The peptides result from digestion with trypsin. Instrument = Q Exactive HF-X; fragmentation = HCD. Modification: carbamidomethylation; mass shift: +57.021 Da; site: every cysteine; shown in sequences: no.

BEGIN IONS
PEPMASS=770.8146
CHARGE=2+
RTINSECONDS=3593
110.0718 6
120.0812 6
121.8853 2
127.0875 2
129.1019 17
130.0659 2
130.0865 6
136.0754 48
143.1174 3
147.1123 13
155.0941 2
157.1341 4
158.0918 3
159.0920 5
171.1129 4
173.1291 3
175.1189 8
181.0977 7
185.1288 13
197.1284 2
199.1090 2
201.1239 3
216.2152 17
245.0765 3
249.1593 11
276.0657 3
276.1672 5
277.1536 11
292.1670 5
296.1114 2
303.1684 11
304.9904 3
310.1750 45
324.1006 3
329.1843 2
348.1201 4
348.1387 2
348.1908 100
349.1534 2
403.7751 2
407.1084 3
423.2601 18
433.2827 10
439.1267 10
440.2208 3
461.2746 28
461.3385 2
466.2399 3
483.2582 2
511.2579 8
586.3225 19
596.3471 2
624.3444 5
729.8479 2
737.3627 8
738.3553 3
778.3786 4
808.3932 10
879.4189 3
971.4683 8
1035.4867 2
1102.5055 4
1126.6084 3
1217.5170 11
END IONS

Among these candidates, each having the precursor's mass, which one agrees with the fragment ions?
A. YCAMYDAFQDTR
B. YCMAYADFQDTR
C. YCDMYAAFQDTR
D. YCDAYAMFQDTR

Select C (YCDMYAAFQDTR).

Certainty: almost certain
Explained peaks: y1 = 175.1189; y2 = 276.1672; y6 = 737.3627; y7 = 808.3932; y8 = 971.4683; y9 = 1102.5055; y10 = 1217.5170; b2 = 324.1006; b3 = 439.1267; y1-NH3 = 158.0918; a2 = 296.1114; int. CDM = 407.1084; F immonium = 120.0812; Y immonium = 136.0754